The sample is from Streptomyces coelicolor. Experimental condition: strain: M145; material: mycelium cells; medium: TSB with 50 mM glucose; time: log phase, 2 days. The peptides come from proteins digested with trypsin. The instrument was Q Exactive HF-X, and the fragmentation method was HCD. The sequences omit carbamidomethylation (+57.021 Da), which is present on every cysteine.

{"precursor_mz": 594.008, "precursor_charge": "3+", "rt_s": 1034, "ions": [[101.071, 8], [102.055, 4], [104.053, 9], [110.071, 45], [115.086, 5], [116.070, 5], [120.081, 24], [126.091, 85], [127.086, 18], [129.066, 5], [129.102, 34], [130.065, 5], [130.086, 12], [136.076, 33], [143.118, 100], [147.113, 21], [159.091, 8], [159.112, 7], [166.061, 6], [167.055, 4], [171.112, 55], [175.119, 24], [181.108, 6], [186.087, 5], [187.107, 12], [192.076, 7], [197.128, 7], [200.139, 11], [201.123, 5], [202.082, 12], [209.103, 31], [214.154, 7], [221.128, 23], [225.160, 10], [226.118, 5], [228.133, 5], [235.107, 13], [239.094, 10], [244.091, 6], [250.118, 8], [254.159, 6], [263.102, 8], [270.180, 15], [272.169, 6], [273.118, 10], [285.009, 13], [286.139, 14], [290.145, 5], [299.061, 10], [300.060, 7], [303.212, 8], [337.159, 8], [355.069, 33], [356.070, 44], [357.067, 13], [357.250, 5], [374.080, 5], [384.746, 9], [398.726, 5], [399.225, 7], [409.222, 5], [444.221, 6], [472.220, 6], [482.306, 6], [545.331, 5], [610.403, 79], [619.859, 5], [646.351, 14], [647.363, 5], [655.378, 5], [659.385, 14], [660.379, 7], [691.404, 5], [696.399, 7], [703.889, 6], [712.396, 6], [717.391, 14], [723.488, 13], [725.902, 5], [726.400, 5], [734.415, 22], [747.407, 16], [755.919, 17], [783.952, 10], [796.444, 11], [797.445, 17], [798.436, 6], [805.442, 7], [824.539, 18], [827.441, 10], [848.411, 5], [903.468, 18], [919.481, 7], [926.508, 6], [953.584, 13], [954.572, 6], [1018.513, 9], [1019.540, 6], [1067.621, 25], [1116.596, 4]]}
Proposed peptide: GLVSNAK[Carbamyl]NETIPRPIK, probability 90%
Modified residues: carbamylation on K7
Chemical formula: C77H134N24O24
Theoretical neutral mass: 1779.0003 Da
Explained intensity: 36%
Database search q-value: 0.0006
Source protein: DNA-directed RNA polymerase subunit beta' (rpoC, Q8CJT1)
Position in protein: 817-832
Protein's organism: Streptomyces coelicolor
Measured neutral mass: 1779.002 Da
Ion assignments: y1 at 147.113, y3 at 357.250, y5 at 610.403, y6 at 723.488, y7 at 824.539, y8 at 953.584, y9 at 1067.621, y10²⁺ at 619.859, y11²⁺ at 655.378, y13²⁺ at 755.919, y14²⁺ at 805.442, b2 at 171.112, b3 at 270.180, b8 at 827.441, b13²⁺ at 712.396, y1-H2O at 129.102, y1-NH3 at 130.086, y12-NH3²⁺ at 703.889, y13-NH3²⁺ at 747.407, y14-H2O²⁺ at 796.444, a2 at 143.118, SNA internal at 273.118, SNAK[Carbamyl] internal at 444.221, immonium E at 102.055